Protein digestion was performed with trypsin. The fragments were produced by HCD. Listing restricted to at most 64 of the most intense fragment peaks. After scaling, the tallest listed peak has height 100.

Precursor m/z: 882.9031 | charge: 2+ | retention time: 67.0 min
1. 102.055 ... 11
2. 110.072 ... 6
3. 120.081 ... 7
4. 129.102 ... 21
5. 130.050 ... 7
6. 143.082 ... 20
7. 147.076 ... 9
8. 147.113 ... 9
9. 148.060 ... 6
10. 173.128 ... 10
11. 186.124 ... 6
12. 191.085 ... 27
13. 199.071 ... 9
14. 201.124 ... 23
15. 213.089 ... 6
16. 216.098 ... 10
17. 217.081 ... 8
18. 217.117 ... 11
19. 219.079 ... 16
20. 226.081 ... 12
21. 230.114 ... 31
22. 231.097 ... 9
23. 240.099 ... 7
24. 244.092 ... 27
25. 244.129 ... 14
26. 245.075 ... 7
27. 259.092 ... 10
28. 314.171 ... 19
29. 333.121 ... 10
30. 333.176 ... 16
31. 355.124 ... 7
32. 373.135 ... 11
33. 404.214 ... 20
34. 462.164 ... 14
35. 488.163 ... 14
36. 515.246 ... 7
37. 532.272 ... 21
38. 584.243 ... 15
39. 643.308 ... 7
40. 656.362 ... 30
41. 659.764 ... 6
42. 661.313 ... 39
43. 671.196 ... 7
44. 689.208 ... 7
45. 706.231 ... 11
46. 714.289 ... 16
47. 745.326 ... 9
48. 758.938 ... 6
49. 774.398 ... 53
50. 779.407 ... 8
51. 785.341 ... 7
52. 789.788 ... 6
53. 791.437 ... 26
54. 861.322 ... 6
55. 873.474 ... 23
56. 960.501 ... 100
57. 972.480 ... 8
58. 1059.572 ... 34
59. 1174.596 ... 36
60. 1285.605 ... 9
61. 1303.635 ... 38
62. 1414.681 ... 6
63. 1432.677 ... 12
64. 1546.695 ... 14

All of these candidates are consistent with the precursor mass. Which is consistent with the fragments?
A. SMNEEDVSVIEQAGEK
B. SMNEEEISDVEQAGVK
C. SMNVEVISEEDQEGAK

A (SMNEEDVSVIEQAGEK). Matches among the b and y ions: 16 for A, 8 for B and 7 for C.

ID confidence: 99%
Assigned peaks: 960.501 -> y9 | 774.398 -> y7 | 661.313 -> y6 | 1303.635 -> y12 | 1174.596 -> y11 | 1059.572 -> y10 | 191.085 -> a2 | 244.092 -> NE internal | 873.474 -> y8 | 532.272 -> y5 | 129.102 -> y1-H2O | 404.214 -> y4 | 219.079 -> b2 | 333.176 -> y3 | 488.163 -> NEED internal | 462.164 -> b4 | 226.081 -> NE-H2O internal | 1432.677 -> y13 | 706.231 -> b6 | 373.135 -> NEE internal | 102.055 -> Imm-E | 333.121 -> b3 | 259.092 -> EE internal | 216.098 -> NE-CO internal | 231.097 -> EE-CO internal | 147.113 -> y1 | 217.081 -> ED-CO internal | 515.246 -> y5-NH3 | 355.124 -> NEE-H2O internal | 689.208 -> b6-NH3 | 245.075 -> ED internal | 643.308 -> y6-H2O